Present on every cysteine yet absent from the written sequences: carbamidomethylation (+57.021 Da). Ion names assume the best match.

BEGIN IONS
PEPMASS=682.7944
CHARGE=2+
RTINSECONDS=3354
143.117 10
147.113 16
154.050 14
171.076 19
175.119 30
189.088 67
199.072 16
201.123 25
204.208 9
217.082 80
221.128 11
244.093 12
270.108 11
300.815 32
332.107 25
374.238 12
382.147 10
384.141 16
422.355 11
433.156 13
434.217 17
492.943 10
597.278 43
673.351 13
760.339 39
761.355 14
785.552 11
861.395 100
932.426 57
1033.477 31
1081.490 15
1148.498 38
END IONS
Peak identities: y1+ 175.119, a2+ 189.088, b2-H2O+ 199.072, b2+ 217.082, b3+ 332.107, b4+ 433.156, y7+ 932.426, y8+ 1033.477, y9+ 1148.498
Leading candidate: SEDTGIYYCTR [0.90]
Chemical formula: C57H85N15O22S; Precursor mass error: +2.1 ppm; Matched intensity: 43%; Backbone bonds with an ion: 4 of 10; Precursor neutral mass: 1363.574 Da

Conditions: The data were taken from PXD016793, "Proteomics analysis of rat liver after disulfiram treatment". Taxon: Rattus norvegicus. Sample details: strain: Sprague-Dawley; material: liver; treatment: disulfiram; dose: 100 mg/kg body weight; medium: standard diet; time: 12 weeks. The protein sample was treated with trypsin for digestion. The spectra come from Q Exactive, and fragmentation was by HCD.